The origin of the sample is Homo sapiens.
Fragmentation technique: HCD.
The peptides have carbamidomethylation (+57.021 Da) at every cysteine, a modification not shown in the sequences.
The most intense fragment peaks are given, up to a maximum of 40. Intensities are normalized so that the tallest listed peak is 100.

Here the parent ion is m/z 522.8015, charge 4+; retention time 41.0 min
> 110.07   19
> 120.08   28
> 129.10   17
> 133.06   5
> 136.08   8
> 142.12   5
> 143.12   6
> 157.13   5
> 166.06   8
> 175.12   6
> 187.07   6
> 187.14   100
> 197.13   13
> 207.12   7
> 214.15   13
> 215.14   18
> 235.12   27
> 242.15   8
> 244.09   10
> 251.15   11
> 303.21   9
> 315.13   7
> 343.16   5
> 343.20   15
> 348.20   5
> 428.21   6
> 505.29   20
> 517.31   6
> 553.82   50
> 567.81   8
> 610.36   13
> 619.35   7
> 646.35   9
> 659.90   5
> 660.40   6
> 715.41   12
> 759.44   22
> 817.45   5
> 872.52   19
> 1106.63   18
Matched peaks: y2 +RK = 303.21; y4 +VD = 517.31; y5 +E = 646.35; y6 +L = 759.44; y7 +L = 872.52; y8^2+ +H = 505.29; y9 +P = 1106.63; y9^2+ = 553.82; y10^2+ +L = 610.36; y11^2+ +V = 659.90; b2 +TI = 215.14; b3 +Q = 343.20; y1-18 = 129.10; y12-17^2+ = 715.41; b2-18 = 197.13; a2 = 187.14; int(AD) = 187.07; int(PH-28) = 207.12; int(IQ-28) = 214.15; int(PH) = 235.12; int(IQ) = 242.15; int(DQ) = 244.09; int(HL) = 251.15; int(ADQ) = 315.13; int(DQV) = 343.16; int(LPH) = 348.20; int(QLAD) = 428.21; immonium H = 110.07; y11^2+ isotope = 660.40
Best hit: TIQLADQVLPHLLEVDRK [0.99]
Mods: none
Molecular formula: C93H158N26O28
Mass error: +1.4 ppm
Intensity explained: 84%
Protein's organism: Homo sapiens
Observed mass: 2087.177 Da